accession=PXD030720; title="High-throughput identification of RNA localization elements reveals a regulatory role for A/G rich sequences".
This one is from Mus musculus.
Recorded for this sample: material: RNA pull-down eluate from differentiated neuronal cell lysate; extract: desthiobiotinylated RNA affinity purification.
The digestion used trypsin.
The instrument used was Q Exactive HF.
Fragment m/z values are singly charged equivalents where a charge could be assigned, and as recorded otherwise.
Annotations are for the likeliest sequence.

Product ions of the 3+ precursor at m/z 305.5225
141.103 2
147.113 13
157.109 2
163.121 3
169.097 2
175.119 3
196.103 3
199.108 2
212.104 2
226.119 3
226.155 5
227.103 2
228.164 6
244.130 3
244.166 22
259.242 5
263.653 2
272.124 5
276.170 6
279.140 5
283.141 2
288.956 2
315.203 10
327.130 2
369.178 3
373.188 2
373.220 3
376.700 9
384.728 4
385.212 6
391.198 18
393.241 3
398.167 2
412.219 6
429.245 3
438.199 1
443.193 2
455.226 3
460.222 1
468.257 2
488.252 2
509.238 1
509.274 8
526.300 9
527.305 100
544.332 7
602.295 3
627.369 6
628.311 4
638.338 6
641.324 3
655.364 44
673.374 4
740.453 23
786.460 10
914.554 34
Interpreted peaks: {"y1": 147.113, "y2-H2O": 226.155, "y2": 244.166, "y5++": 263.653, "b2": 276.170, "internal PNA": 283.141, "y3": 315.203, "b7++": 384.728, "y7-NH3++": 385.212, "y4-NH3": 412.219, "y4": 429.245, "y5-NH3": 509.274, "y5": 526.300, "y7": 786.460}
Best match: KFLPNAPK
Match confidence: fairly high
Calculated mass: 913.5385 Da; Precursor error: +7.8 ppm; Intensity explained: 24%; Bonds covered: 7 of 7; Organism: Mus musculus; Specificity: one end was not made by the enzyme; Stretches of unproven order: none